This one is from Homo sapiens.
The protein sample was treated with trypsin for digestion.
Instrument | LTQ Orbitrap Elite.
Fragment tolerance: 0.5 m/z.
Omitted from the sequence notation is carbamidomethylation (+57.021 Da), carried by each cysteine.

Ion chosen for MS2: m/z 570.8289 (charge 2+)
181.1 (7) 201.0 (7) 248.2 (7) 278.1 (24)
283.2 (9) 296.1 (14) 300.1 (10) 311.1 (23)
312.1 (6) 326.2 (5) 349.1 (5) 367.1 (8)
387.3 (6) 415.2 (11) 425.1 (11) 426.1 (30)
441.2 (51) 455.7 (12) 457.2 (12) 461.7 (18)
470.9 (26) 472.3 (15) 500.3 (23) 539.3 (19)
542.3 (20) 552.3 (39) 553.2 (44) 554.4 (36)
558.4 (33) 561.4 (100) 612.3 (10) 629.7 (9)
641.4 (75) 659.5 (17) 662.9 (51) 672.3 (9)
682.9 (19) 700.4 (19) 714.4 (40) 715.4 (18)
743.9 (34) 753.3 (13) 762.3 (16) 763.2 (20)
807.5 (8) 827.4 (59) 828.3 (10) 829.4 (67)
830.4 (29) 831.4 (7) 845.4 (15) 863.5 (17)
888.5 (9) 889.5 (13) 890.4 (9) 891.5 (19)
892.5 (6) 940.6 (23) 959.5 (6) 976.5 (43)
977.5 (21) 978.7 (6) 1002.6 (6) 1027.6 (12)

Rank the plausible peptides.
1. ISLWSLYPR(+6) - near certain, 99%

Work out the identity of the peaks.
181.1 is y1, 278.1 is y2, 441.2 is y3, 554.4 is y4, 641.4 is y5, 827.4 is y6, 940.6 is y7, 470.9 is y7^2, 1027.6 is y8, 201.0 is b2, 500.3 is b4, 700.4 is b6, 863.5 is b7, 296.1 is b3-18, 845.4 is b7-18, 472.3 is a4, 828.3 is y6+i

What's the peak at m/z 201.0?
m/z 201.0 is due to b2, that is, the first 2 residues (IS), charge 1+.

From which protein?
Guanine nucleotide-binding protein subunit beta-like protein 1 (GNB1L, Q9BYB4), residues 318 to 326.